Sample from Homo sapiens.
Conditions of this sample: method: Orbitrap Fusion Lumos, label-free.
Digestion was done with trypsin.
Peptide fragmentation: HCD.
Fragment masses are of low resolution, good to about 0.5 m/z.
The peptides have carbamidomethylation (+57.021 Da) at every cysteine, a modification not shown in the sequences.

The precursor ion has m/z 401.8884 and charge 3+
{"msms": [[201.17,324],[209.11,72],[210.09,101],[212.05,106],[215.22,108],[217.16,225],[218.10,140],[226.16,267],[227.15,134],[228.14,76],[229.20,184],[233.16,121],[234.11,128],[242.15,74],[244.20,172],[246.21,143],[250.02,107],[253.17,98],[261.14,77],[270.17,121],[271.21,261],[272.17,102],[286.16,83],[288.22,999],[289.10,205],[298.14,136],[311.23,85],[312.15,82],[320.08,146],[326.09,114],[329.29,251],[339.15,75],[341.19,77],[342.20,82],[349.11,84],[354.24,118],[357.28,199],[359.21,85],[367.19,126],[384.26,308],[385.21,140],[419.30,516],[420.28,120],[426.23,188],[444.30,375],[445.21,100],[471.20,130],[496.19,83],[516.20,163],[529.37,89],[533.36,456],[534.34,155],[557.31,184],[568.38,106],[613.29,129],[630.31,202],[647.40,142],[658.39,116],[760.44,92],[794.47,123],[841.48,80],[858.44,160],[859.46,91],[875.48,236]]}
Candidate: SLKDINNMIR (0.99)
Modified residues: none; Formula: C50H90N16O16S; Error: -0.6 ppm; Bond coverage: 7 of 9; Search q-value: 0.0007; Source protein: Retinoblastoma-like protein 1 (RBL1, P28749); Location: 1013-1022; Order not shown by the fragments: S1-L2, I9-R10
Peak assignments: y2 = 288.22, y3 = 419.30, y4 = 533.36, y5 = 647.40, y6 = 760.44, y7 = 875.48, b2 = 201.17, b3 = 329.29, b4 = 444.30, b5 = 557.31, y2-NH3 = 271.21, b3-H2O = 311.23, b7-H2O++ = 384.26, y3 iso1 = 420.28, b4 iso1 = 445.21, y4 iso1 = 534.34